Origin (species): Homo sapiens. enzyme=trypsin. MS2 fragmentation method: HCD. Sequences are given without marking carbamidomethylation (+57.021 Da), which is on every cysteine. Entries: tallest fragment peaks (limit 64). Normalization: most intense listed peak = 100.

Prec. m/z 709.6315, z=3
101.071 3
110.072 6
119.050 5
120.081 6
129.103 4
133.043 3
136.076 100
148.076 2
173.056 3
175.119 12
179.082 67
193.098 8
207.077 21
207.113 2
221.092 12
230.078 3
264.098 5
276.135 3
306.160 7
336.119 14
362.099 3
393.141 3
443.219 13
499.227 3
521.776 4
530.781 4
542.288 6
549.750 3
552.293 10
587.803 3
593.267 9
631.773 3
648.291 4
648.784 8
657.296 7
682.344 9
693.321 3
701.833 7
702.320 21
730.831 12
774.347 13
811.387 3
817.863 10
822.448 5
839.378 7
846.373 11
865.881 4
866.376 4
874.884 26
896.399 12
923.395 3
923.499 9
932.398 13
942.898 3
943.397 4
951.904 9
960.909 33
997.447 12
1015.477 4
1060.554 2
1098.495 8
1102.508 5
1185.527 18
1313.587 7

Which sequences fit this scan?
[Carbamyl]-YGDGGSSFQSTTGHCVHMR
Match confidence: 0.99

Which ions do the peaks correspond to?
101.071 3 imm(Q)
110.072 6 imm(H)
119.050 5 ?
120.081 6 imm(F)
129.103 4 ?
133.043 3 imm(C(cam))
136.076 100 imm(Y)
148.076 2 ?
173.056 3 internal GD
175.119 12 y1
179.082 67 a1
193.098 8 ?
207.077 21 b1
207.113 2 ?
221.092 12 ?
230.078 3 internal GDG
264.098 5 b2
276.135 3 internal FQ
306.160 7 y2
336.119 14 ?
362.099 3 ?
393.141 3 ?
443.219 13 y3
499.227 3 y8 2+
521.776 4 ?
530.781 4 ?
542.288 6 y4
549.750 3 y9 2+
552.293 10 ?
587.803 3 ?
593.267 9 y10 2+
631.773 3 ?
648.291 4 y11-H2O 2+
648.784 8 y11-NH3 2+
657.296 7 y11 2+
682.344 9 ?
693.321 3 ?
701.833 7 ?
702.320 21 y5
730.831 12 y12 2+
774.347 13 y13 2+
811.387 3 ?
817.863 10 y14 2+
822.448 5 ?
839.378 7 y6
846.373 11 y15 2+
865.881 4 y16-H2O 2+
866.376 4 y16-NH3 2+
874.884 26 y16 2+
896.399 12 y7
923.395 3 y17-H2O 2+
923.499 9 ?
932.398 13 y17 2+
942.898 3 ?
943.397 4 ?
951.904 9 y18-H2O 2+
960.909 33 y18 2+
997.447 12 y8
1015.477 4 ?
1060.554 2 ?
1098.495 8 y9
1102.508 5 ?
1185.527 18 y10
1313.587 7 y11

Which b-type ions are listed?
b1 and b2.

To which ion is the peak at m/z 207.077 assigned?
mz=207.077; ion=b1; description=the first residue (Y), charge 1+

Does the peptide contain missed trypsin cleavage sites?
Zero missed sites.

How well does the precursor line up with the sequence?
+1.5 ppm, based on a calculated m/z of 709.6304.